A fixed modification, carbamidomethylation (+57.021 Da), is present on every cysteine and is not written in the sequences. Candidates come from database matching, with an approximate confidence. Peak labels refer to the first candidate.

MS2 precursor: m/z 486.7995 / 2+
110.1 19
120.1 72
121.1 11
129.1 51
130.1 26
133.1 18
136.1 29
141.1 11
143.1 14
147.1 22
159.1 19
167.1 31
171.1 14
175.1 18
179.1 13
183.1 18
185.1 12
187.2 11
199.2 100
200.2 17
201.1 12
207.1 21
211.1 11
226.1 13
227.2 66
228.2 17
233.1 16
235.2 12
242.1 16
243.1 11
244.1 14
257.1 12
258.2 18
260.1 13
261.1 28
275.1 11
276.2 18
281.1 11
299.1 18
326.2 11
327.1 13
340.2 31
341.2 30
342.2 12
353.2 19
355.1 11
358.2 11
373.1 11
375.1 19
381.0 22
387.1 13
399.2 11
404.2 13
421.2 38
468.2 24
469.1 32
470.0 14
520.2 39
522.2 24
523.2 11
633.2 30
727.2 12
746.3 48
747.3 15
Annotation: 147.1 y1 +K, 261.1 y2 +N, 421.2 y3 +C, 520.2 y4 +V, 633.2 y5 +I, 746.3 y6 +L, 227.2 b2 +LL, 340.2 b3 +L, 129.1 y1-H2O, 244.1 y2-NH3, 199.2 a2, 747.3 y6 13C
Call: LLLIVCNK, very strong
Calculated monoisotopic mass: 971.5838 Da | Measured neutral mass: 971.584 Da

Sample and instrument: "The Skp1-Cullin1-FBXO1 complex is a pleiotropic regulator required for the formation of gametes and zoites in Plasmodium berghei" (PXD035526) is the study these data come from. The biological source of the sample is Plasmodium berghei anka. Sample conditions: strain: ANKA; extract: anti-HA co-immunoprecipitation. Fragment masses are of low resolution, good to about 0.5 m/z.